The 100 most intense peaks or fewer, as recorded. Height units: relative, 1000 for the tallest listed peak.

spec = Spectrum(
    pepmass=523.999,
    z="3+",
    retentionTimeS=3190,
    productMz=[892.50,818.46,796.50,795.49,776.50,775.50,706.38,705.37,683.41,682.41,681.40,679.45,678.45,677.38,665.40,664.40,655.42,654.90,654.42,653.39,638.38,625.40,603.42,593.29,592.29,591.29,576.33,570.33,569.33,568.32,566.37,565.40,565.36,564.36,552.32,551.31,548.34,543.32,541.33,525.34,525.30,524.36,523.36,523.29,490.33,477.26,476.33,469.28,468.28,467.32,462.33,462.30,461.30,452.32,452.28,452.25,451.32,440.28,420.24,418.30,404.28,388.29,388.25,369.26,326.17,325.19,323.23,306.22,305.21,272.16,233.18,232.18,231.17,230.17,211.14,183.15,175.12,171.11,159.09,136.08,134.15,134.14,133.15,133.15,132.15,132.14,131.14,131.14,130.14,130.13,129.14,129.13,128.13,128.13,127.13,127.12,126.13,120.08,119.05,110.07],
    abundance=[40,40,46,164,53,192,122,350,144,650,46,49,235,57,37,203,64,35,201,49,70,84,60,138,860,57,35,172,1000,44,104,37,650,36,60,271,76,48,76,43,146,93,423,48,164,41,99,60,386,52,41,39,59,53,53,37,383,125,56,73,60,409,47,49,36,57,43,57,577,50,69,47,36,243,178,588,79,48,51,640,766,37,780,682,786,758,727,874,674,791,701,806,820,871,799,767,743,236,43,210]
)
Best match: (tmtpro)-YTIIPLNK(tmtpro)
P(correct): 0.99
Backbone bonds with an ion: 7 of 7
Protein match: Structural maintenance of chromosomes protein 2 (SMC2, O95347)
Taxon: Homo sapiens
Neutral mass: 1568.975 Da
Residues the ladder does not order: none
Marked peaks: 451.32 -> y1, 565.36 -> y2, 678.45 -> y3, 775.50 -> y4, 388.25 -> y4++, 468.28 -> b1, 569.33 -> b2, 682.41 -> b3, 795.49 -> b4, 548.34 -> y2-NH3, 551.31 -> b2-H2O, 664.40 -> b3-H2O, 440.28 -> a1, 541.33 -> a2, 654.42 -> a3, 183.15 -> internal-IP-CO, 211.14 -> internal-IP, 325.19 -> internal-PLN, 136.08 -> imm. Y, 305.21 -> tag ion, 126.13 -> reporter ion, 127.12 -> reporter ion, 127.13 -> reporter ion, 128.13 -> reporter ion, 128.13 -> reporter ion, 129.13 -> reporter ion, 129.14 -> reporter ion, 130.13 -> reporter ion, 130.14 -> reporter ion, 131.14 -> reporter ion, 131.14 -> reporter ion, 132.14 -> reporter ion, 132.15 -> reporter ion, 133.15 -> reporter ion, 133.15 -> reporter ion, 134.14 -> reporter ion, 134.15 -> reporter ion, 306.22 -> tag ion 13C, 452.32 -> y1 13C, 469.28 -> b1 13C, 552.32 -> b2-H2O 13C, 566.37 -> y2 13C, 570.33 -> b2 13C, 655.42 -> a3 13C, 665.40 -> b3-H2O 13C, 679.45 -> y3 13C, 683.41 -> b3 13C, 776.50 -> y4 13C, 796.50 -> b4 13C

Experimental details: The analysed material came from Homo sapiens. The protease here was trypsin. Spectra were recorded on Orbitrap Exploris 480 using HCD fragmentation.